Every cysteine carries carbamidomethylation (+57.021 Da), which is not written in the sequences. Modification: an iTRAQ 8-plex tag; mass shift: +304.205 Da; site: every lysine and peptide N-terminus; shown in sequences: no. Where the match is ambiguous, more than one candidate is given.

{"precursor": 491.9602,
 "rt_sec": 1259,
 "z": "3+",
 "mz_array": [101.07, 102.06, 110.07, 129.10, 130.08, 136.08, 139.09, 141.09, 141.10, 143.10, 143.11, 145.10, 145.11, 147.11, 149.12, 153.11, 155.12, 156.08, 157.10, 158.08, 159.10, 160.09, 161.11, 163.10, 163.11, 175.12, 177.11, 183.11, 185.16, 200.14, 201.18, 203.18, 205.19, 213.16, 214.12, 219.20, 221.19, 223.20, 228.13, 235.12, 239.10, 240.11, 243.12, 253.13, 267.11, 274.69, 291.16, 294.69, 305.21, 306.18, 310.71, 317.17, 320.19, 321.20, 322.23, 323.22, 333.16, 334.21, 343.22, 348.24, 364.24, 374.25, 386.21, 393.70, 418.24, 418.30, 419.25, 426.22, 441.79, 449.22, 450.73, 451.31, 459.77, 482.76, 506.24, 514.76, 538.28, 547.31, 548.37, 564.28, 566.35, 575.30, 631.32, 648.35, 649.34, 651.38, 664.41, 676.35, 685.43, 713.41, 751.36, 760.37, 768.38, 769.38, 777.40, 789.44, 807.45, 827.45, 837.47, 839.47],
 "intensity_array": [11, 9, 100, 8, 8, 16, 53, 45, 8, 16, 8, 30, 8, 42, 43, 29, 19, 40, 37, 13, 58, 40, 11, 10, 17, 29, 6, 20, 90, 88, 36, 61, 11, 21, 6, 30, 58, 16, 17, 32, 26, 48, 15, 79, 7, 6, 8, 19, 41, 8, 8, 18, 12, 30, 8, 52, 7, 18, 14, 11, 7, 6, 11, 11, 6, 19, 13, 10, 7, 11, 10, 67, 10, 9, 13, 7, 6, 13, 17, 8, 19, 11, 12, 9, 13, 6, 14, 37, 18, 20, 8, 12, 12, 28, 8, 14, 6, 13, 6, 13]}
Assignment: NQEIPHK
Confidence: fairly high, 90%
Modified residues: only the fixed ones
Elemental formula: C51[13C]14H108N18[15N]2O18
Theoretical neutral mass: 1472.8561 Da
Explained intensity: 15%
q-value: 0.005
Protein: Serine/threonine-protein phosphatase (C7M84_003431, A0A3R7PV16)
Position in protein: 232-238
Protein's organism: Penaeus vannamei
Order taken from the database: none
Peak annotations: Imm-H 110.07 | y1 451.31 | b3 676.35 | y2^2 294.69 | y3 685.43 | y3^2 343.22 | b4 789.44 | b1 419.25 | b2 547.31 | Imm-Q 101.07 | Imm-E 102.06 | a3 648.35

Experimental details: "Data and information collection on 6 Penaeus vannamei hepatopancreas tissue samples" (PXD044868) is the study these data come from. The sample derives from Penaeus vannamei. Sample conditions: material: hepatopancreas; treatment: white spot syndrome virus infection; time: 12 h post infection. Digest: trypsin. Mass spectrometer used: Q Exactive HF.